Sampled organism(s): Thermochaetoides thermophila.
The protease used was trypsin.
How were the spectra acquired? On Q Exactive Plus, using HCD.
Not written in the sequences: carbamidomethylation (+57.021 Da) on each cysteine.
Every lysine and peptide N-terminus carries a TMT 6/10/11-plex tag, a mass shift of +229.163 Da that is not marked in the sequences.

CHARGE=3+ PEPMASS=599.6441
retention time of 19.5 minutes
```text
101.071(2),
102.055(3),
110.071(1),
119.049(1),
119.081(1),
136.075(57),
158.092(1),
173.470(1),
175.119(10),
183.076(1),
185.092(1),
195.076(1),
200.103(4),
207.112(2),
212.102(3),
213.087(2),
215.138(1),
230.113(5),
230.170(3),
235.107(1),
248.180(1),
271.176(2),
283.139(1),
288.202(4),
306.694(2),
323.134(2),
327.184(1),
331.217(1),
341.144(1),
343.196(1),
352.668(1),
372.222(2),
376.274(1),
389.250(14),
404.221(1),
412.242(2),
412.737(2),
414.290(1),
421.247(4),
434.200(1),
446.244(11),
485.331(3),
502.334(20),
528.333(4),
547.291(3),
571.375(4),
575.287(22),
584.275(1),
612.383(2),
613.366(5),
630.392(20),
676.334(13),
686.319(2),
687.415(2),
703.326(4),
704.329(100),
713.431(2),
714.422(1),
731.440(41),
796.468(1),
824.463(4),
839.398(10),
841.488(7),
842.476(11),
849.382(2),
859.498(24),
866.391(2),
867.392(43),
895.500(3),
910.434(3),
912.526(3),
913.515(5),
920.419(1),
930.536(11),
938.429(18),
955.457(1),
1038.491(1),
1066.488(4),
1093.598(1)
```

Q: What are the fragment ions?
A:
- 175.119: y1
- 288.202: y2
- 389.250: y3
- 502.334: y4
- 630.392: y5
- 731.440: y6
- 859.498: y7
- 930.536: y8
- 1093.598: y9
- 331.217: b1
- 446.244: b2
- 575.287: b3
- 704.329: b4
- 867.392: b5
- 938.429: b6
- 1066.488: b7
- 158.092: y1-NH3
- 271.176: y2-NH3
- 372.222: y3-NH3
- 612.383: y5-H2O
- 613.366: y5-NH3
- 306.694: y5-H2O++
- 713.431: y6-H2O
- 841.488: y7-H2O
- 842.476: y7-NH3
- 421.247: y7-H2O++
- 912.526: y8-H2O
- 913.515: y8-NH3
- 686.319: b4-H2O
- 849.382: b5-H2O
- 920.419: b6-H2O
- 547.291: a3
- 676.334: a4
- 839.398: a5
- 910.434: a6
- 1038.491: a7
- 200.103: AQ internal
- 207.112: YA-CO internal
- 212.102: QT-H2O internal
- 215.138: LT internal
- 230.113: QT internal
- 235.107: YA internal
- 343.196: TQL internal
- 101.071: immonium Q
- 102.055: immonium E
- 136.075: immonium Y
- 230.170: intact tag

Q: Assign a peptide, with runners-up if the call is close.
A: TDEEYAQTQLTLR
Reliability: 99%

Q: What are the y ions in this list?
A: y1, y2, y3, y4, y5, y6, y7, y8 and y9.

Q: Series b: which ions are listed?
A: b1, b2, b3, b4, b5, b6 and b7.

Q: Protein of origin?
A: K Homology domain-containing protein (CTHT_0025510, G0S5Z9, Chaetomium thermophilum), residues 42 to 54.